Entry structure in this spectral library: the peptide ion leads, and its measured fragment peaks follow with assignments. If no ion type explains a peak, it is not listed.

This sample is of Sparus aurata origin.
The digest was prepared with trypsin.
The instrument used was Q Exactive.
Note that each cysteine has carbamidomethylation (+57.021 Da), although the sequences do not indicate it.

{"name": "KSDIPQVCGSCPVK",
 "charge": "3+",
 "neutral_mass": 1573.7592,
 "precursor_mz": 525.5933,
 "mz": [129.101, 130.085, 133.042, 147.112, 169.132, 197.127, 226.117, 331.159, 343.231, 404.176, 416.247, 444.242, 503.261, 541.295, 647.314, 669.352, 768.419, 807.342, 906.411],
 "intensity": [0.714, 0.360, 0.510, 0.814, 0.262, 0.183, 0.533, 0.149, 0.633, 0.183, 0.150, 0.930, 0.152, 0.175, 0.772, 0.635, 0.164, 1.000, 0.391],
 "ann": ["y1-H2O", "y1-NH3", "imm(C(cam))", "y1", "int(PV-CO)", "int(PV)", "int(PQ)", "b3", "y3", "y7²⁺", "a4", "b4", "y4", "b5", "y6", "b6", "b7", "y7", "y8"]}
Estimated probability: 99%